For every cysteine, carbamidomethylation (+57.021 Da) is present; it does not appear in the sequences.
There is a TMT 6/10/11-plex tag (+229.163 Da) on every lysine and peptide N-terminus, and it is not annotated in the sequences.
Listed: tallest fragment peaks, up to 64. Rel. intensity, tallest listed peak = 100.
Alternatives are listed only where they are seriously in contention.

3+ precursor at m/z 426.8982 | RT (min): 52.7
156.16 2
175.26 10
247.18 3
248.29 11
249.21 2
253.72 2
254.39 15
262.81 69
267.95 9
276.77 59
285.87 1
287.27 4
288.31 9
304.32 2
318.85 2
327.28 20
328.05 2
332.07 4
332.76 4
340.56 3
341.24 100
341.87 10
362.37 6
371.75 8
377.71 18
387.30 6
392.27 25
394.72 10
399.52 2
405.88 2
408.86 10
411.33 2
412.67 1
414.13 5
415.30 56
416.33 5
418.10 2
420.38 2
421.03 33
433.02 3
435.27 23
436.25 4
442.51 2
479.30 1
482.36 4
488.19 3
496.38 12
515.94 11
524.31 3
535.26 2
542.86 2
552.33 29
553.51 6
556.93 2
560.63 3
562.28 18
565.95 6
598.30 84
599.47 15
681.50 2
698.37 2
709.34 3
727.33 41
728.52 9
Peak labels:
y(1) 175.26
b(3)^2 276.77
b(1) 287.27
y(2) 288.31
b(4)^2 341.24
a(2) 387.30
b(2) 415.30
b(2)+i 416.33
p-H2O^3 421.03
y(6)^2 433.02
y(3) 435.27
y(3)+i 436.25
b(6)^2 496.38
a(3) 524.31
b(3)-NH3 535.26
b(3) 552.33
b(3)+i 553.51
y(4) 598.30
y(4)+i 599.47
b(4) 681.50
y(5) 727.33
y(5)+i 728.52
Candidates:
  GQHEYFLR (99%)
Mods: only the fixed ones
Formula: C56[13C]4H88N15[15N]O15
Matched intensity: 62%
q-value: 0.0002

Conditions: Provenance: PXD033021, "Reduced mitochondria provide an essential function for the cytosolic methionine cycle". Species: Paratrimastix pyriformis. Experimental condition: material: cells; tmt channels: differential centrifugation subcellular fractions (LOPIT). Digested with trypsin. Recorded with CID fragmentation (instrument: Orbitrap Fusion). Fragment tolerance: 0.5 m/z.